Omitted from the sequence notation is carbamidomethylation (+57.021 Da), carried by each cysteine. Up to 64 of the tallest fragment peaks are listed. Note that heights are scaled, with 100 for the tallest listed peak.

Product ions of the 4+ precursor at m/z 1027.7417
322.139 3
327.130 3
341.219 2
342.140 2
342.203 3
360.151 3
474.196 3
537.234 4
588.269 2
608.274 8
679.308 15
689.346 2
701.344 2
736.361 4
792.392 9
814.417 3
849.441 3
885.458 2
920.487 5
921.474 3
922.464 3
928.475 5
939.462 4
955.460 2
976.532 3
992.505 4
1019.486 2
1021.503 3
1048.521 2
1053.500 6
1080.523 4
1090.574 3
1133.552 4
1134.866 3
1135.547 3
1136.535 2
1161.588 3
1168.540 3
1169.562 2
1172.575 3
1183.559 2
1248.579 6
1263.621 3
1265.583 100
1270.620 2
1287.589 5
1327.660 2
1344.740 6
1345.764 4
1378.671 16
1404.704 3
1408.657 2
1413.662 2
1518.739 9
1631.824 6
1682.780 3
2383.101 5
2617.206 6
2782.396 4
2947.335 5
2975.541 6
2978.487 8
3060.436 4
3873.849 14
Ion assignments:
537.234  y4
608.274  y5
679.308  y6
792.392  y7
939.462  y8
1053.500  y9
1168.540  y10
1265.583  y11
1378.671  y12
2947.335  y26
3060.436  y27
3873.849  y35
322.139  b3
1048.521  b10
1404.704  b13
2617.206  b24
1413.662  b26-NH3^2
327.130  int(PDN)
342.203  int(IDI)
360.151  int(SGSQ)
474.196  int(PDNF)
Candidate: AYSGSQIDILIDQGKDDEFLSNGQLLPDNFIAACTEK, carrying a sodium ion in place of a proton (+21.982 Da) at an undetermined site, about even, 40%
Precursor neutral mass: 4106.938 Da

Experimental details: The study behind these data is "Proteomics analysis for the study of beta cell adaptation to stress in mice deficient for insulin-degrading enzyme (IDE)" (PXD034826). This one is from Mus musculus. For digestion, trypsin was used. Acquired on timsTOF. The peak lists were processed by MaxQuant, which moves fragments of known charge to their 1+ m/z.